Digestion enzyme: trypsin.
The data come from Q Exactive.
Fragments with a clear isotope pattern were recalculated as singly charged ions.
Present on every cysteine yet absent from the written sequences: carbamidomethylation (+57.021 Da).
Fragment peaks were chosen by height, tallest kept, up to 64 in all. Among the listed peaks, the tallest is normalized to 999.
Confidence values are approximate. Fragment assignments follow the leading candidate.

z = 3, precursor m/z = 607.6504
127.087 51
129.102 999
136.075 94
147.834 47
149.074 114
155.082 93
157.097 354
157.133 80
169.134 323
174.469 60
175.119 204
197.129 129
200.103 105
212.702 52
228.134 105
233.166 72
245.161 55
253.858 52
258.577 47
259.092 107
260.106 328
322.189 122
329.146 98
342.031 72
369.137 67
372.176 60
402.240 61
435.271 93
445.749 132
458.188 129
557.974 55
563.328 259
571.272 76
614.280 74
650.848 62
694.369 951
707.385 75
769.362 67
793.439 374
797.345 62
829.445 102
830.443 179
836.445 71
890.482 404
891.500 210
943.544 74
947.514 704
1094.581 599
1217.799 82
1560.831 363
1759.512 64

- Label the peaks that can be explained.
  175.119 [y1 +R]; 322.189 [y2 +F]; 435.271 [y3 +I]; 563.328 [y4 +Q]; 694.369 [y5 +M]; 793.439 [y6 +V]; 445.749 [y7^2+ +P]; 947.514 [y8 +G]; 1094.581 [y9 +F]; 157.097 [b1 +[Carbamyl]-I]; 228.134 [b2 +A]; 614.280 [b5 +QEE]; 129.102 [a1]; 127.087 [internal GP-CO]; 155.082 [internal GP]; 169.134 [internal PV-CO]; 197.129 [internal PV]; 200.103 [internal AQ]; 259.092 [internal EE]; 260.106 [internal MQ]; 329.146 [internal AQE]; 372.176 [internal EEI]; 458.188 [internal AQEE]

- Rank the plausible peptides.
  [Carbamyl]-IAQEEIFGPVMQIFR
Match confidence: strong